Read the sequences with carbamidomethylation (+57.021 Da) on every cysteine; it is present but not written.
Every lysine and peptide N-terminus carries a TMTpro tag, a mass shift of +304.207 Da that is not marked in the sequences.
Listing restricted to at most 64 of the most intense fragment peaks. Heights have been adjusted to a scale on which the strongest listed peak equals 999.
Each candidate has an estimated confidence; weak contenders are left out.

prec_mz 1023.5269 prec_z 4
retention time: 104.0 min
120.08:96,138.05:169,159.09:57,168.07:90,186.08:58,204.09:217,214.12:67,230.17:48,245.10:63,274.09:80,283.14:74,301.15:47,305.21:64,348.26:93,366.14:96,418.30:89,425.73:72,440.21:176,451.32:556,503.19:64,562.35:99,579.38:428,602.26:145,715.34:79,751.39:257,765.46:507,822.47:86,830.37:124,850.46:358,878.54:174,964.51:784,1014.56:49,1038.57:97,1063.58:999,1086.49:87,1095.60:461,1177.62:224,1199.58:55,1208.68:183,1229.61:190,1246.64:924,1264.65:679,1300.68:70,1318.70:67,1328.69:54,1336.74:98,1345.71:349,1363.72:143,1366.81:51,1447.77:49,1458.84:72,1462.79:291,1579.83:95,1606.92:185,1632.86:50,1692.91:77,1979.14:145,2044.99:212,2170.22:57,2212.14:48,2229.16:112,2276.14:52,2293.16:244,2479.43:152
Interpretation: IW[+31.9898]DVNVNSVVSTFPM[+15.9949]GSNVLDQQLGCLWQK - 80%; alternatively IW[+31.9898]DVNVNSVVSTFP[+15.9949]MGSNVLDQQLGCLWQK - 10%
Protein match: WD repeat-containing protein 1 (Wdr1, Q5RKI0)
Peaks accounted for for the leading candidate: {"b6": 1063.58, "b8-H2O": 1246.64, "b5": 964.51, "b8": 1264.65, "y1": 451.32, "y3": 765.46, "y6": 1095.60, "y2": 579.38, "b4": 850.46, "b9-H2O": 1345.71, "b10": 1462.79, "b3": 751.39, "b7": 1177.62, "y7": 1208.68, "y4": 878.54, "internal-PM[+15.9949]GSNV": 602.26, "b9": 1363.72, "y2-NH3": 562.35, "y8": 1336.74, "y5": 1038.57, "F immonium": 120.08, "y10": 1579.83, "b1": 418.30, "a4": 822.47, "y11": 1692.91, "internal-VNS-H2O": 283.14, "internal-VN": 214.12, "internal-PM[+15.9949]GSN": 503.19, "intact tag": 305.21, "internal-PM[+15.9949]": 245.10, "W immonium": 159.09, "y17-H2O": 2276.14, "b12-H2O": 1632.86, "y9-NH3": 1447.77, "internal-VNS": 301.15}

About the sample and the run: Sample organism: Rattus norvegicus. Recorded for this sample: material: hippocampus; time: young adult (8 weeks old at start); tmt mix: ethanol gavage and water gavage rats; fraction: 16. Cleaved with trypsin. Measurements were performed with Q Exactive HF as the instrument.